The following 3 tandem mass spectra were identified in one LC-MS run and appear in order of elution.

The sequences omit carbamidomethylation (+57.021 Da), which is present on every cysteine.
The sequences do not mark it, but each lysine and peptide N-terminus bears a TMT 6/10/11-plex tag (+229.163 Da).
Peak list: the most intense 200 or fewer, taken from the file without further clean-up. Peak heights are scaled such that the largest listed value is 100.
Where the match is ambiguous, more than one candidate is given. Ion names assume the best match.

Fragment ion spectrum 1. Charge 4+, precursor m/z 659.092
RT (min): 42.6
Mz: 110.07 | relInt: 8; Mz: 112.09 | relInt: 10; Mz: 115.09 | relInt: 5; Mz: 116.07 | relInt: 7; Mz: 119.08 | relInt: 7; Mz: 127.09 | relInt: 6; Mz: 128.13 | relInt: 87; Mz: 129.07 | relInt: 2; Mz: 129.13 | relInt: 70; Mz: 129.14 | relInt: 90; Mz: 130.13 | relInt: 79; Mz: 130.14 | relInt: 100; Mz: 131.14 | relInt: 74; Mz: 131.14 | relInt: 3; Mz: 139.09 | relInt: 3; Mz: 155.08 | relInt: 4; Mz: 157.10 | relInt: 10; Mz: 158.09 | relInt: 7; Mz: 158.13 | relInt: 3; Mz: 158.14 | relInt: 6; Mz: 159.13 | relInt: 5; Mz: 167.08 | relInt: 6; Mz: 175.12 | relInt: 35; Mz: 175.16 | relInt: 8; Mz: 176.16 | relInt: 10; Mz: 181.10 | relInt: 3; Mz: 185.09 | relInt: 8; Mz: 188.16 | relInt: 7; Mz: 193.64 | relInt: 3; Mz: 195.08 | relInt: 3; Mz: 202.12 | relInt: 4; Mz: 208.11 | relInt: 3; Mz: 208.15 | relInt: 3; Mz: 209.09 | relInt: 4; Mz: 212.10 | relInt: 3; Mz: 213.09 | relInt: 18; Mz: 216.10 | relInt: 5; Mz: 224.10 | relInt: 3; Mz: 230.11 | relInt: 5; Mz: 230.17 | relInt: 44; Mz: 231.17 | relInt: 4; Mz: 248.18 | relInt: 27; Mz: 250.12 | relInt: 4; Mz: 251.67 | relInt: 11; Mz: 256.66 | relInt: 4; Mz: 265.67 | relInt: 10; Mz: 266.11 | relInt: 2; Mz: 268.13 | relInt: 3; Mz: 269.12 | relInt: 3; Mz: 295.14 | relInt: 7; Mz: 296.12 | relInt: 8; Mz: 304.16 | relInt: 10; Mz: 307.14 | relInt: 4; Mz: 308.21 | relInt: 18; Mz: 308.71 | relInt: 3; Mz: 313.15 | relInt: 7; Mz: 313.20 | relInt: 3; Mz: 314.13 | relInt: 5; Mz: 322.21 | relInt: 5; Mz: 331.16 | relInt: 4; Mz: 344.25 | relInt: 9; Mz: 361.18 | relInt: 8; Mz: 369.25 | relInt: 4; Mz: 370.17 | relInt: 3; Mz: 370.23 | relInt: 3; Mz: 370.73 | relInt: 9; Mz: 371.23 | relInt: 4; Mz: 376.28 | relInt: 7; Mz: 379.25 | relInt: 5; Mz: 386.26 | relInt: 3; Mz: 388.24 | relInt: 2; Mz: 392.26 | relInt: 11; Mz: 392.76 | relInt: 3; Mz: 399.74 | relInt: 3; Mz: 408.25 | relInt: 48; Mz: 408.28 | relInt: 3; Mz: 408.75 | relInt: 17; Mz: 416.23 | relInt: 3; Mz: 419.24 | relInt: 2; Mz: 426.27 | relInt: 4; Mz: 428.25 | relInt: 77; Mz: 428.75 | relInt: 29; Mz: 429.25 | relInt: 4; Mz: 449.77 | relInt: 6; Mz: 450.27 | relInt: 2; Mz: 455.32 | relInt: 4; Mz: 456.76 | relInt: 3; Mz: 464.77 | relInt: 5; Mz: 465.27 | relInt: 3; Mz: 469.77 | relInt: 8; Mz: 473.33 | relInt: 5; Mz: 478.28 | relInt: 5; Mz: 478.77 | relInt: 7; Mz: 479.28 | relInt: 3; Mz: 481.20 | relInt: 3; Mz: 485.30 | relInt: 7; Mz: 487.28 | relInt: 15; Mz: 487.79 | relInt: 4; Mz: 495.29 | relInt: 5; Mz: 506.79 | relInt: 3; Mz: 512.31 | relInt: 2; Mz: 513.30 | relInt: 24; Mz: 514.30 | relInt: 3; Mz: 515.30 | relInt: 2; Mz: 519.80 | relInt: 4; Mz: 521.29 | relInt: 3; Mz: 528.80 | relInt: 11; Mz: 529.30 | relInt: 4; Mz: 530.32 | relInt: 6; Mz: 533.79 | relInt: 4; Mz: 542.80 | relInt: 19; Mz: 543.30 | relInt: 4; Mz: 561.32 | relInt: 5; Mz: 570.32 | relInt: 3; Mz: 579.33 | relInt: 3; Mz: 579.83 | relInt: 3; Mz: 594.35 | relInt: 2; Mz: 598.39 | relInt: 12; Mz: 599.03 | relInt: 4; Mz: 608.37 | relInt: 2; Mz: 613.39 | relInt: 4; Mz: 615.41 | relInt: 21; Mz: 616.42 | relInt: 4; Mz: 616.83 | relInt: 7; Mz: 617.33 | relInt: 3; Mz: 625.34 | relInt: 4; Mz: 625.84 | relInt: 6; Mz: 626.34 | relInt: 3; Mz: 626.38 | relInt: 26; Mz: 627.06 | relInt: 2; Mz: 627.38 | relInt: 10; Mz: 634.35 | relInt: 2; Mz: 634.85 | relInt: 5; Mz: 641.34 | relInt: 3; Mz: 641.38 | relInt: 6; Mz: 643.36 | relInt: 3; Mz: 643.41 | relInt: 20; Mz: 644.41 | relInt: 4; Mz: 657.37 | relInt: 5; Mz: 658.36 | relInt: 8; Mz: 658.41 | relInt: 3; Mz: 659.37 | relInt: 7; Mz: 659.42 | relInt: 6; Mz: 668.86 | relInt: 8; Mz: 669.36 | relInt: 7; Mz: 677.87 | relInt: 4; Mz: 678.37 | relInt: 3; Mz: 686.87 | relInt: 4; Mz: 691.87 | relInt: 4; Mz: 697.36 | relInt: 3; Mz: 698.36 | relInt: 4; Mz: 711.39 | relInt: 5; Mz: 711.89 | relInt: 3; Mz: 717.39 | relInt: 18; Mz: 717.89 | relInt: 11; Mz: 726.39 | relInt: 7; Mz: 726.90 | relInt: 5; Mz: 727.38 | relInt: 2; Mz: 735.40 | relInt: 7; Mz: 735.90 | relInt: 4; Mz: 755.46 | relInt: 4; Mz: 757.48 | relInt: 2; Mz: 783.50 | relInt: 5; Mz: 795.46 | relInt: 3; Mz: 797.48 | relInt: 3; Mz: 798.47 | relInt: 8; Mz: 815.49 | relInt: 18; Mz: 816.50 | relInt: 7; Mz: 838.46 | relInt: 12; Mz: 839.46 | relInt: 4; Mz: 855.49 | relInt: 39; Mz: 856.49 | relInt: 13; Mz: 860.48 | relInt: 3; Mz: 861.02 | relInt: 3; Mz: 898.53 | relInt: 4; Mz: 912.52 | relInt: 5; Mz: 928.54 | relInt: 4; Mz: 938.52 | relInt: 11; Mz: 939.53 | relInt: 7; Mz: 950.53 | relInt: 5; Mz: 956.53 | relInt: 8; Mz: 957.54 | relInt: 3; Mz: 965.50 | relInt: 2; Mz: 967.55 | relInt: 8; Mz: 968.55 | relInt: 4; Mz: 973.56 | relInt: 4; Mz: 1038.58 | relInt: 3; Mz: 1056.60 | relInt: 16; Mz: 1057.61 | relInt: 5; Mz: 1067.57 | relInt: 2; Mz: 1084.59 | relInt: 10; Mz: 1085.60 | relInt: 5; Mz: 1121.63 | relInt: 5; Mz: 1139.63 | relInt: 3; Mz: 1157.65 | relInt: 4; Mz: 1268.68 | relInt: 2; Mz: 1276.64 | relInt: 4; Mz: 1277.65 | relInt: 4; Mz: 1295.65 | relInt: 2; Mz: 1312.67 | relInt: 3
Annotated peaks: 175.12 (y1 +R) | 304.16 (y2 +E) | 361.18 (y3 +G) | 181.10 (y3(2+)) | 815.49 (y5 +PK) | 408.25 (y5(2+)) | 193.64 (b1(2+) +R) | 530.32 (b3 +GS) | 265.67 (b3(2+)) | 643.41 (b4 +L) | 322.21 (b4(2+)) | 370.73 (b5(2+) +P) | 855.49 (b6 +D) | 428.25 (b6(2+)) | 956.53 (b7 +T) | 478.77 (b7(2+)) | 1084.59 (b8 +Q) | 542.80 (b8(2+)) | 1268.68 (b10 +PS) | 634.85 (b10(2+)) | 727.38 (b12(2+) +QG) | 158.09 (y1-17) | 797.48 (y5-18) | 798.47 (y5-17) | 399.74 (y5-17(2+)) | 898.53 (y6-98) | 449.77 (y6-98(2+)) | 1139.63 (y9-98) | 570.32 (y9-98(2+)) | 634.35 (y10-98(2+)) | 677.87 (y11-98(2+)) | 726.39 (y12-98(2+)) | 426.27 (b2-17) | 512.31 (b3-18) | 513.30 (b3-17) | 256.66 (b3-18(2+)) | 626.38 (b4-17) | 313.20 (b4-18(2+)) | 838.46 (b6-17) | 419.24 (b6-18(2+)) | 938.52 (b7-18) | 469.77 (b7-18(2+)) | 1067.57 (b8-17) | 533.79 (b8-18(2+)) | 625.84 (b10-18(2+)) | 615.41 (a4) | 928.54 (a7) | 1056.60 (a8) | 127.09 (internal-GP-28) | 155.08 (internal-GP) | 157.10 (internal-PS-28) | 167.08 (internal-PS-18) | 185.09 (internal-PS) | 202.12 (internal-TQ-28) | 212.10 (internal-TQ-18) | 213.09 (internal-PD) | 216.10 (internal-SQ) | 230.11 (internal-TQ) | 295.14 (internal-QPS-18) | 296.12 (internal-PDT-18) | 313.15 (internal-QPS) | 314.13 (internal-PDT) | 370.17 (internal-PSQG) | 455.32 (internal-PK) | 641.38 (internal-PKGE) | 112.09 (Imm-R-17) | 230.17 (tag ion) | 128.13 (tag reporter) | 129.13 (tag reporter) | 129.14 (tag reporter) | 130.13 (tag reporter) | 130.14 (tag reporter) | 131.14 (tag reporter) | 131.14 (tag reporter) | 231.17 (tag ion M+1) | 371.23 (b5(2+) M+1) | 408.75 (y5(2+) M+1) | 428.75 (b6(2+) M+1) | 429.25 (b6(2+) M+2) | 450.27 (y6-98(2+) M+1) | 479.28 (b7(2+) M+1) | 514.30 (b3-17 M+1) | 543.30 (b8(2+) M+1) | 616.42 (a4 M+1) | 627.38 (b4-17 M+1) | 644.41 (b4 M+1) | 678.37 (y11-98(2+) M+1) | 726.90 (y12-98(2+) M+1) | 816.50 (y5 M+1) | 839.46 (b6-17 M+1) | 856.49 (b6 M+1) | 939.53 (b7-18 M+1) | 957.54 (b7 M+1) | 1057.61 (a8 M+1) | 1085.60 (b8 M+1)
Top candidate: RGSLPDTQPSQGPST(+79.97)PKGER
Conf.: 0.95
Calculated monoisotopic mass: 2632.3376 Da | Species: Homo sapiens | Stretches of unproven order: G2-S3, P9-S10, Q11-G12, P13-T15, P16-K17

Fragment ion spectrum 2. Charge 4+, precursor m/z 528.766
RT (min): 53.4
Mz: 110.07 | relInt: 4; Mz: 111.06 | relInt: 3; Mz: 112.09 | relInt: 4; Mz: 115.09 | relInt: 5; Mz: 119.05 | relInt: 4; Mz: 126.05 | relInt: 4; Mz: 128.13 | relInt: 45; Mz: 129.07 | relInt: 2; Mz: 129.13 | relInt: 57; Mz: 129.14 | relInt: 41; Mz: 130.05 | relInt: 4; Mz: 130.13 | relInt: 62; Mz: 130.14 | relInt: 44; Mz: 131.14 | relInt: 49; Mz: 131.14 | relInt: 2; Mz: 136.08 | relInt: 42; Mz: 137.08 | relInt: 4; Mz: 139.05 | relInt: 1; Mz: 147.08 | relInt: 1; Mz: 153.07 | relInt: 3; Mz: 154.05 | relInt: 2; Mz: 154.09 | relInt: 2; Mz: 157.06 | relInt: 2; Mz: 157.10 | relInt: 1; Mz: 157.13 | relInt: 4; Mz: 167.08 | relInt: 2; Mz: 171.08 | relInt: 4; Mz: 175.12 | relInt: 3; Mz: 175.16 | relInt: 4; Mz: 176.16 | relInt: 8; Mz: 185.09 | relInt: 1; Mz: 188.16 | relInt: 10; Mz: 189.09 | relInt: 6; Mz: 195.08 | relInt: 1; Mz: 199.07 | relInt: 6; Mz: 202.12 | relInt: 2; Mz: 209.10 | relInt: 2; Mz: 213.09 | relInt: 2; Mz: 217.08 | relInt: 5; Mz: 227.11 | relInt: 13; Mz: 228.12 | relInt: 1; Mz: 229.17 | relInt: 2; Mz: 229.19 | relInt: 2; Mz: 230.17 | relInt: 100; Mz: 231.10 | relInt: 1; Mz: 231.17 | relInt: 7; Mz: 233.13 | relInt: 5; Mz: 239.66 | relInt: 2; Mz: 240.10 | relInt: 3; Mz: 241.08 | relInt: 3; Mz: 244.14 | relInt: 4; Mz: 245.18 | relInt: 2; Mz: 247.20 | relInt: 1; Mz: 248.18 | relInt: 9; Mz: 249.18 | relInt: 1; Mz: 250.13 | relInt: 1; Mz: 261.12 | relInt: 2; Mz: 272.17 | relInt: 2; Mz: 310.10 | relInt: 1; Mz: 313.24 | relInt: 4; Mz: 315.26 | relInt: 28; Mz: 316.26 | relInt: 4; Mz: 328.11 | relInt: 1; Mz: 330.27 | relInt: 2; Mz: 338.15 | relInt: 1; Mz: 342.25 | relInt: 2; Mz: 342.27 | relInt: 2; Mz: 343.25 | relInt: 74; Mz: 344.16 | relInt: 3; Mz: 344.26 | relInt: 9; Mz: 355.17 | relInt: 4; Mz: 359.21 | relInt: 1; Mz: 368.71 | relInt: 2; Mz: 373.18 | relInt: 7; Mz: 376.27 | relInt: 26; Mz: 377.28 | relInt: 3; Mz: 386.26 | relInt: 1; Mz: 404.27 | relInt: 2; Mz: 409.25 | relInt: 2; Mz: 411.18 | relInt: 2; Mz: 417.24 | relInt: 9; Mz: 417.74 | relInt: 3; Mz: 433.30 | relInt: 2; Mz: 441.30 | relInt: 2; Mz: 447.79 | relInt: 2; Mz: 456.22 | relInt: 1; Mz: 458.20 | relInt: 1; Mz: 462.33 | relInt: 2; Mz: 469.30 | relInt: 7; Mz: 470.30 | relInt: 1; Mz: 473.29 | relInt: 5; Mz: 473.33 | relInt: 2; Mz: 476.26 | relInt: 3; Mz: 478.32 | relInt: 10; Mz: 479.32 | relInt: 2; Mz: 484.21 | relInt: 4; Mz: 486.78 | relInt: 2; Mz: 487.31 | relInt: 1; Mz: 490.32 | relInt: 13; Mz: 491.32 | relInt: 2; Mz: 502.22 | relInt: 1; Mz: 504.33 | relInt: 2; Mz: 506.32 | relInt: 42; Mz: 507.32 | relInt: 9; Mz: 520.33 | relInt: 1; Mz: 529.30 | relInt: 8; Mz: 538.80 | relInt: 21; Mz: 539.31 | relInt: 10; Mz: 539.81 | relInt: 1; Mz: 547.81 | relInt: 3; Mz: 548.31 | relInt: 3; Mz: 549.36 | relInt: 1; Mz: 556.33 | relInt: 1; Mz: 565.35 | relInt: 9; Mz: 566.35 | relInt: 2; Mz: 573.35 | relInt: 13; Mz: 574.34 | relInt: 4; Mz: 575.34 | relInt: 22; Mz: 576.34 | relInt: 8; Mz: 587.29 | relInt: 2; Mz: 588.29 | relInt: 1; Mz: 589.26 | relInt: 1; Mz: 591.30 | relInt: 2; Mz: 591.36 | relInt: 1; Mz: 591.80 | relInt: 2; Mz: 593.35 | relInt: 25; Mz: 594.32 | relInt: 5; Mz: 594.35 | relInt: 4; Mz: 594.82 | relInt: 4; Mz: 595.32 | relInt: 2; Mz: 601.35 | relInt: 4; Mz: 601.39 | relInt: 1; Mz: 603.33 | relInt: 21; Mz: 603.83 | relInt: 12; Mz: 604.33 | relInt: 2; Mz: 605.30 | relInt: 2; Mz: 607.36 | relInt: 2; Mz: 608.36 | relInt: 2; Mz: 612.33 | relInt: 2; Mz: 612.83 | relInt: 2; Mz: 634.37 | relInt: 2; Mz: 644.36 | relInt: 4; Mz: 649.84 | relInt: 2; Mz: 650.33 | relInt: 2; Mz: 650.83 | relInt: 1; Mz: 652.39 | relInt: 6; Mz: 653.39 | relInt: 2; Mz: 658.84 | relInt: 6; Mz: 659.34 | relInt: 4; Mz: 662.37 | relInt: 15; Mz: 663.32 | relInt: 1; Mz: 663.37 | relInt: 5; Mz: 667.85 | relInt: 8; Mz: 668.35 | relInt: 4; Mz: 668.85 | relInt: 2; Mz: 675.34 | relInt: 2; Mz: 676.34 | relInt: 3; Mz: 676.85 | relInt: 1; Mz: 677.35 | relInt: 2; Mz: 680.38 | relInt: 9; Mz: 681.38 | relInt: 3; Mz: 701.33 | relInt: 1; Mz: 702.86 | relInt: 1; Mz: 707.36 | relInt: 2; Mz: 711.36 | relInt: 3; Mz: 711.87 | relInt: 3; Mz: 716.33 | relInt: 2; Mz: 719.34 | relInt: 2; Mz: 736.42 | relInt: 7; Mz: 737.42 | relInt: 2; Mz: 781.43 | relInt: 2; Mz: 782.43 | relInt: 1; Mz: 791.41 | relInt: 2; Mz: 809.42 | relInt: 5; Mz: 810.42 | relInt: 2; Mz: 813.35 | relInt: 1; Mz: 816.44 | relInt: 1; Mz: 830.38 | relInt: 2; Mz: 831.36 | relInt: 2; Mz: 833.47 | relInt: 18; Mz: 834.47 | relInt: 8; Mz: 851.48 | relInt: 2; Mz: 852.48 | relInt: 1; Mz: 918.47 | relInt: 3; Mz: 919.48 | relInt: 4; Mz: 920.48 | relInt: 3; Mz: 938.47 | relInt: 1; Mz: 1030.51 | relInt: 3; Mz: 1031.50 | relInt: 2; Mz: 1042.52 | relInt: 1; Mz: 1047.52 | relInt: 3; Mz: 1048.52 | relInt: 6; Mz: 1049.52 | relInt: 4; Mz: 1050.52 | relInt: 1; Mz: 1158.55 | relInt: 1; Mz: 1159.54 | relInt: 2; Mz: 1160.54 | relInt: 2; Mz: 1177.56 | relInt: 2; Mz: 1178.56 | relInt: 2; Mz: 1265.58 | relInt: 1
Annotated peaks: 376.27 (y1 +K) | 490.32 (y2 +N) | 343.25 (b1 +L) | 506.32 (b2 +Y) | 593.35 (b3 +S) | 680.38 (b4 +S) | 809.42 (b5 +E) | 938.47 (b6 +E) | 591.30 (b8(2+) +SR) | 473.29 (y2-17) | 573.35 (y3-98) | 736.42 (y4-98) | 368.71 (y4-98(2+)) | 833.47 (y5-98) | 417.24 (y5-98(2+)) | 538.80 (y7-98(2+)) | 603.33 (y8-98(2+)) | 667.85 (y9-98(2+)) | 711.36 (y10-98(2+)) | 575.34 (b3-18) | 662.37 (b4-18) | 791.41 (b5-18) | 315.26 (a1) | 478.32 (a2) | 565.35 (a3) | 652.39 (a4) | 781.43 (a5) | 189.09 (internal-SE-28) | 199.07 (internal-SE-18) | 217.08 (internal-SE) | 233.13 (internal-PY-28) | 244.14 (internal-SR) | 261.12 (internal-PY) | 355.17 (internal-ESR-18) | 373.18 (internal-ESR) | 502.22 (internal-EESR) | 112.09 (Imm-R-17) | 136.08 (Imm-Y) | 230.17 (tag ion) | 128.13 (tag reporter) | 129.13 (tag reporter) | 129.14 (tag reporter) | 130.13 (tag reporter) | 130.14 (tag reporter) | 131.14 (tag reporter) | 131.14 (tag reporter) | 137.08 (Imm-Y M+1) | 231.17 (tag ion M+1) | 316.26 (a1 M+1) | 344.26 (b1 M+1) | 377.28 (y1 M+1) | 417.74 (y5-98(2+) M+1) | 479.32 (a2 M+1) | 491.32 (y2 M+1) | 507.32 (b2 M+1) | 539.31 (y7-98(2+) M+1) | 539.81 (y7-98(2+) M+2) | 566.35 (a3 M+1) | 576.34 (b3-18 M+1) | 591.80 (b8(2+) M+1) | 594.35 (b3 M+1) | 603.83 (y8-98(2+) M+1) | 604.33 (y8-98(2+) M+2) | 653.39 (a4 M+1) | 663.37 (b4-18 M+1) | 668.35 (y9-98(2+) M+1) | 668.85 (y9-98(2+) M+2) | 681.38 (b4 M+1) | 711.87 (y10-98(2+) M+1) | 737.42 (y4-98 M+1) | 782.43 (a5 M+1) | 810.42 (b5 M+1) | 834.47 (y5-98 M+1)
Top candidate: LYSSEESRPYT(+79.97)NK
Conf.: 0.98
Calculated monoisotopic mass: 2111.0342 Da | Species: Homo sapiens | Stretches of unproven order: S7-R8, P9-T11

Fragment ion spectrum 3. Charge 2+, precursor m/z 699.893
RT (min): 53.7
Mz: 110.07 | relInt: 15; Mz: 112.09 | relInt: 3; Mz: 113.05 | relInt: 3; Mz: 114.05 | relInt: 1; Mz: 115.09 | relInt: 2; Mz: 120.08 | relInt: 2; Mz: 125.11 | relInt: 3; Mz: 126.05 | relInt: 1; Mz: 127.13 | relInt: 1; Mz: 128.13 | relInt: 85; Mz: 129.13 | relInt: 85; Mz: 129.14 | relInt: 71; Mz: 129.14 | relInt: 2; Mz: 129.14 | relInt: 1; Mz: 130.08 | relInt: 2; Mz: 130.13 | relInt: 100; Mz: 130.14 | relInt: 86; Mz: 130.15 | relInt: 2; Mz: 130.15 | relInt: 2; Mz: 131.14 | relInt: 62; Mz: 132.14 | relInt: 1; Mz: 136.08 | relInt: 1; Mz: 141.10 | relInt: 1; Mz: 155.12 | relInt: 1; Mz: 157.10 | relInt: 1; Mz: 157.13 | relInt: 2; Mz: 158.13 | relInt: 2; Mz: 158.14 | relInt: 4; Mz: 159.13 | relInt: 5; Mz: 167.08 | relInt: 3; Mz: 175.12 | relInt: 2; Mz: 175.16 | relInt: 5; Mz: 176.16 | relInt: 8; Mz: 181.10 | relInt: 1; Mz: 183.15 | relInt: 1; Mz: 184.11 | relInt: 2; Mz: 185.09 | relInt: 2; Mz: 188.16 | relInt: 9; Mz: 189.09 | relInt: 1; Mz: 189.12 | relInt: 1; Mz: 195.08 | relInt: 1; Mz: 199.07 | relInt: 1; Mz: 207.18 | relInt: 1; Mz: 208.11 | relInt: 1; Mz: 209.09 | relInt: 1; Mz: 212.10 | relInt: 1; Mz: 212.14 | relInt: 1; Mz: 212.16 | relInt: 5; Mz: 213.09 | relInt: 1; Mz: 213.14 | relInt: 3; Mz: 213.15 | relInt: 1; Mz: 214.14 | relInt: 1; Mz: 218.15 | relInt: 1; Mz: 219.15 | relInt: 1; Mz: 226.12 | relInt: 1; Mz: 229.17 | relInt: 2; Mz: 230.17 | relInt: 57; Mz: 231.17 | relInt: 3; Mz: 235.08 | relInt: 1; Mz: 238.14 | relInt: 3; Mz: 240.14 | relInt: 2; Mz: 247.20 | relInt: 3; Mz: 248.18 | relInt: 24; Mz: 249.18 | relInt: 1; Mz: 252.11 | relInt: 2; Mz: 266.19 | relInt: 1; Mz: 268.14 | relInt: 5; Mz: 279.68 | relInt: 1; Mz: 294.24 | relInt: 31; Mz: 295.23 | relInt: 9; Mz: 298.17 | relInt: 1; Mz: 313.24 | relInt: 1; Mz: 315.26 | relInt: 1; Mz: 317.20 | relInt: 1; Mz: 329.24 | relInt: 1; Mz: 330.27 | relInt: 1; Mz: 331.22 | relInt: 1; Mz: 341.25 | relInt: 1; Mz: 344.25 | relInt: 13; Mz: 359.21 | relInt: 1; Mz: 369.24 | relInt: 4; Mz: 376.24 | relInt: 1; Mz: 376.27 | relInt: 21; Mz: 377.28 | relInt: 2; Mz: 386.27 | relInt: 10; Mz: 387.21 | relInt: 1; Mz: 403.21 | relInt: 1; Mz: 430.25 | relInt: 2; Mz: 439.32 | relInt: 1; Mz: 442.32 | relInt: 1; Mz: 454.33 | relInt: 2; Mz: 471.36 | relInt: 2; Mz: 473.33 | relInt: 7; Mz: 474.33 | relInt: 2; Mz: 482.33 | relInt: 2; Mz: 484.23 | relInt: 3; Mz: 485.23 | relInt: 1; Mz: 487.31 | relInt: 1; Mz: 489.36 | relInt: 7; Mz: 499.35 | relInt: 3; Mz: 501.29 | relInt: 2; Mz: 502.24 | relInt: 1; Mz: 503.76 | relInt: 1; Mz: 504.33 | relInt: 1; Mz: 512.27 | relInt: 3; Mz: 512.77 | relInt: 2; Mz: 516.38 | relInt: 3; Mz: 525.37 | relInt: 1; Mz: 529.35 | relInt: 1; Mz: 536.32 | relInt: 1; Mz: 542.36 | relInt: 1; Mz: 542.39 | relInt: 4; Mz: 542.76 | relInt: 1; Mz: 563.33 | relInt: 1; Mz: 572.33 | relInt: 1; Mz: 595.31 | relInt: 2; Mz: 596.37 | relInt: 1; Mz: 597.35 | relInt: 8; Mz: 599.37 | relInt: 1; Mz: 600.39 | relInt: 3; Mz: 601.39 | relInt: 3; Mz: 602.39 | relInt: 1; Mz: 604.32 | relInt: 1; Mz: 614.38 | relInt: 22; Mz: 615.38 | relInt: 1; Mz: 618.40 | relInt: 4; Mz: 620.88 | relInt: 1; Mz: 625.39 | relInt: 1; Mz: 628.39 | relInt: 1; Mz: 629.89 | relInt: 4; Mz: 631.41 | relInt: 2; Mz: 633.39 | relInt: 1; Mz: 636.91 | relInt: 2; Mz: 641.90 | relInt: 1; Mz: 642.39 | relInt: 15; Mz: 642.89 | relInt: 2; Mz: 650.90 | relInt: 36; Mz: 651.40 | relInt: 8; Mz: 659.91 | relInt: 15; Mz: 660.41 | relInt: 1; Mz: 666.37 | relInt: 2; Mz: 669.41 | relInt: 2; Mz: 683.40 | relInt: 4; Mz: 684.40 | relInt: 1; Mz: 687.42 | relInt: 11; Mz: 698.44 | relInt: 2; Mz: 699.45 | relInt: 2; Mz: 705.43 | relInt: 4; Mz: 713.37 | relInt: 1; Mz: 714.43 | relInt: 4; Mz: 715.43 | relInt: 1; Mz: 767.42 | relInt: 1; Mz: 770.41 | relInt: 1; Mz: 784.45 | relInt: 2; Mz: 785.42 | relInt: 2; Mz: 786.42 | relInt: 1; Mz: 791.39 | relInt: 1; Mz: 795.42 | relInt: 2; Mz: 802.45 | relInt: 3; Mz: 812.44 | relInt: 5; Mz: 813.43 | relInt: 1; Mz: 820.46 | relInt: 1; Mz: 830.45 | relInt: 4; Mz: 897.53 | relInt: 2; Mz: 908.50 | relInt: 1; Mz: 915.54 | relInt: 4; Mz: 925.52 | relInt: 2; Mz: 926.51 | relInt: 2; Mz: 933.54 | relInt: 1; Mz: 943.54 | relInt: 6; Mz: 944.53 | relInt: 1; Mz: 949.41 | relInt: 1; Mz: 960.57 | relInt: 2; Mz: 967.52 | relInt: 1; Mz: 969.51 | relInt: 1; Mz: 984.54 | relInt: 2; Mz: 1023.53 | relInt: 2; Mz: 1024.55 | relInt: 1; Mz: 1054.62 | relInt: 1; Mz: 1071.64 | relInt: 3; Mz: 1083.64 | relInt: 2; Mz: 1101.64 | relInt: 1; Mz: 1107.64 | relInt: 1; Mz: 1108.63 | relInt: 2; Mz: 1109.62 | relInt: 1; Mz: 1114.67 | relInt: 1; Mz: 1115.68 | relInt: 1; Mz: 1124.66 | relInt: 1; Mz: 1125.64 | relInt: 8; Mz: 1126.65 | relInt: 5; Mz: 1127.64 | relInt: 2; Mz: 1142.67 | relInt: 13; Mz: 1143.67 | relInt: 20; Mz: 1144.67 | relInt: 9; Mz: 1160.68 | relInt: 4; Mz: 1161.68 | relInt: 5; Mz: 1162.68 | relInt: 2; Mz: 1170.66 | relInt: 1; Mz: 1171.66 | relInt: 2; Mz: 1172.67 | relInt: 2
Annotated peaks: 376.27 (y1 +K) | 489.36 (y2 +L) | 618.40 (y3 +E) | 386.27 (b1 +R) | 499.35 (b2 +L) | 614.38 (b3 +D) | 600.39 (y3-18) | 687.42 (y4-98) | 802.45 (y5-98) | 915.54 (y6-98) | 482.33 (b2-17) | 596.37 (b3-18) | 597.35 (b3-17) | 683.40 (b4-98) | 812.44 (b5-98) | 925.52 (b6-98) | 471.36 (a2) | 650.90 (parent-98(2+)) | 112.09 (Imm-R-17) | 230.17 (tag ion) | 127.13 (tag reporter) | 128.13 (tag reporter) | 129.13 (tag reporter) | 129.14 (tag reporter) | 129.14 (tag reporter) | 129.14 (tag reporter) | 130.13 (tag reporter) | 130.14 (tag reporter) | 130.15 (tag reporter) | 130.15 (tag reporter) | 131.14 (tag reporter) | 132.14 (tag reporter M+1) | 231.17 (tag ion M+1) | 377.28 (y1 M+1) | 651.40 (parent-98(2+) M+1) | 684.40 (b4-98 M+1)
Top candidate: RLDS(+79.97)ELK
Conf.: 0.99
Calculated monoisotopic mass: 1397.7685 Da | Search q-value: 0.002 | Stretches of unproven order: none

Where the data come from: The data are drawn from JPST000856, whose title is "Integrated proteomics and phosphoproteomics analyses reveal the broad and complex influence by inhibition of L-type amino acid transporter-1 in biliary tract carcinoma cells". The sample analysed here came from Homo sapiens. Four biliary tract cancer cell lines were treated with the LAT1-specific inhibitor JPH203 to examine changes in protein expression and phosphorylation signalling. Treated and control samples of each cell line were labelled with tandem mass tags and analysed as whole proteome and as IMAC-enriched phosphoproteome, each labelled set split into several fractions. Sample conditions: strain: KKU-100; material: biliary tract cancer cells; extract: IMAC phosphopeptide enrichment. For digestion, trypsin was used. Instrument = Q Exactive.